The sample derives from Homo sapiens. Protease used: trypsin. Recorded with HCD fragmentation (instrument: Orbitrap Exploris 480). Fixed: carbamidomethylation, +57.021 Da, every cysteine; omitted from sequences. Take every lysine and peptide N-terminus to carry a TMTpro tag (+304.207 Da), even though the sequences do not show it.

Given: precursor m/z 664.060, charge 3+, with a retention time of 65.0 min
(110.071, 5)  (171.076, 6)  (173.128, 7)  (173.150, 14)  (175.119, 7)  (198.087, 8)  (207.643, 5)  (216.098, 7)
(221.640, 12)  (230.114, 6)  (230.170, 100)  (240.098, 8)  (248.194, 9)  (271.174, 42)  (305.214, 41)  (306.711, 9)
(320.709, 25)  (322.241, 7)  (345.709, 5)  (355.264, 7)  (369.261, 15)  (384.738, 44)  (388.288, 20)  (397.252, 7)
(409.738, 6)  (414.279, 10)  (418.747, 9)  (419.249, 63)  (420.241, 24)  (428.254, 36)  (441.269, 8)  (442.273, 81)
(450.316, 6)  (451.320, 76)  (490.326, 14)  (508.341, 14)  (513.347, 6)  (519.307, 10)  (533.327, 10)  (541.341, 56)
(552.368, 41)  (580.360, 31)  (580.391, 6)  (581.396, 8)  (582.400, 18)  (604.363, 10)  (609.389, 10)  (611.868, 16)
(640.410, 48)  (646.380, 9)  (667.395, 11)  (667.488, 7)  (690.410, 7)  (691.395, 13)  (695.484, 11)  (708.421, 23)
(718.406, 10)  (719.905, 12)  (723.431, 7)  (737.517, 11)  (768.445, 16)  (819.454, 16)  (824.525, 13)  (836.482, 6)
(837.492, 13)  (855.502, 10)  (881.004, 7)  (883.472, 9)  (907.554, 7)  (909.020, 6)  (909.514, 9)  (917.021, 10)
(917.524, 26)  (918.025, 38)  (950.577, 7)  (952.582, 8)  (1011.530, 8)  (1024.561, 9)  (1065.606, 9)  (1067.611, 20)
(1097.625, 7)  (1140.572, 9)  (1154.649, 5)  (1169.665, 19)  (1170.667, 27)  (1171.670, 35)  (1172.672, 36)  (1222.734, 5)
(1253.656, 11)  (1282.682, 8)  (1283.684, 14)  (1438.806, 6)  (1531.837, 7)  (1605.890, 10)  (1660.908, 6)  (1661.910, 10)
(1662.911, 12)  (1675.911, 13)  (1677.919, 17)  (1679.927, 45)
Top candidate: KIEQDTDTK
Certainty: firm
Other possibilities: none
Theoretical neutral mass: 1989.1564 Da
Backbone bonds with an ion: 8 of 8
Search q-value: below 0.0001
Protein: Insulin-like growth factor 2 mRNA-binding protein 3 (IGF2BP3, O00425)
Residues: 301-309
Assigned peaks:
m/z 451.320: y1
m/z 305.214: tag ion
m/z 552.368: y2
m/z 611.868: b5^2
m/z 768.445: y4
m/z 369.261: b1^2
m/z 490.326: b3^2
m/z 719.905: b7^2
m/z 667.395: y3
m/z 737.517: b1
m/z 1253.656: y8
m/z 883.472: y5
m/z 1140.572: y7
m/z 1011.530: y6
m/z 1438.806: b7
m/z 1222.734: b5
Probable second peptide in the scan: DLANTGK, 2+, precursor 663.90. Ions: y2 508.341, b2 533.327, b3 604.363, y3 609.389, b4 718.406, y4 723.431, b5 819.454, y6 907.554